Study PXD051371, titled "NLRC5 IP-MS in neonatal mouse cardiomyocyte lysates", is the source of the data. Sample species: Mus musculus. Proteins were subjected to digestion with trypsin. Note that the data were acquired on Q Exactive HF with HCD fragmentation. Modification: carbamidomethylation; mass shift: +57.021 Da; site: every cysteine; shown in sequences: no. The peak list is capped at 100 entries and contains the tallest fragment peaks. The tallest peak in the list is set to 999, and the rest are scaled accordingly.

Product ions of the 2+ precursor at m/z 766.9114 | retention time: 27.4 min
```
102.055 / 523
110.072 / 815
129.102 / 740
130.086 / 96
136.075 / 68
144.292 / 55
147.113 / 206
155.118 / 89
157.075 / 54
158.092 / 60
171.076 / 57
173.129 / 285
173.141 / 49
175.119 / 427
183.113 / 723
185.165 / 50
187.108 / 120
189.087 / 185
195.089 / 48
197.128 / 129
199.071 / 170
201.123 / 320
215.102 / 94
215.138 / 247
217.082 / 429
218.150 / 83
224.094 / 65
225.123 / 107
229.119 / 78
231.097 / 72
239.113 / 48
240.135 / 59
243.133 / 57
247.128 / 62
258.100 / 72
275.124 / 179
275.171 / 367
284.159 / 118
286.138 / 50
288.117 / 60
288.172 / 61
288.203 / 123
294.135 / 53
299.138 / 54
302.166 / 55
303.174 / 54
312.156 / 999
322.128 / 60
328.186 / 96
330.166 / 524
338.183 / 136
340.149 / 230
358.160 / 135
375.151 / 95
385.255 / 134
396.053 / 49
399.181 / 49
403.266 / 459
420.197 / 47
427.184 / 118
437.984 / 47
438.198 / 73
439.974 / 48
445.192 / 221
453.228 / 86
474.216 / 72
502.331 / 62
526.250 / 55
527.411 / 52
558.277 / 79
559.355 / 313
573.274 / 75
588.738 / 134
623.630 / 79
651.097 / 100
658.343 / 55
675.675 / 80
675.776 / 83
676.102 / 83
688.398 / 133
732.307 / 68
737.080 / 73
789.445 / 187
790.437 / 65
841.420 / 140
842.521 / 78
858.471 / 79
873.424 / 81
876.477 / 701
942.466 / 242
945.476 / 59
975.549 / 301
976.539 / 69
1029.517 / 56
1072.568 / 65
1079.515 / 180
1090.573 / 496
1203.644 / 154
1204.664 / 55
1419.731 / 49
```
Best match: LSEIDVSTEGVKGAK
ID confidence: secure, 99%
Close rivals: none
Mods: none | Theoretical neutral mass: 1531.8094 Da | Explained intensity: 65% | Bond coverage: 14 of 14 | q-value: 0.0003 | Observed mass: 1531.808 Da | Order taken from the database: none
Labelled peaks: immonium E 102.055, y1-H2O 129.102, y1-NH3 130.086, y1 147.113, int(ST-H2O) 171.076, a2 173.129, b2-H2O 183.113, int(VS) 187.108, int(ST) 189.087, int(SE-H2O) 199.071, b2 201.123, int(DV) 215.102, int(EI-CO) 215.138, int(SE) 217.082, y2 218.150, int(EI-H2O) 225.123, int(ID) 229.119, int(TE) 231.097, int(EI) 243.133, y3 275.171, int(EGV) 286.138, int(TEG) 288.117, b3-H2O 312.156, int(IDV) 328.186, b3 330.166, int(EID-H2O) 340.149, int(EID) 358.160, int(STEG) 375.151, y4-H2O 385.255, y4 403.266, int(SEID) 445.192, y5 502.331, b5 558.277, y6 559.355, b13²⁺ 658.343, y7 688.398, y8 789.445, y9-H2O 858.471, y9 876.477, y10 975.549, y11-H2O 1072.568, y11 1090.573, y14 1419.731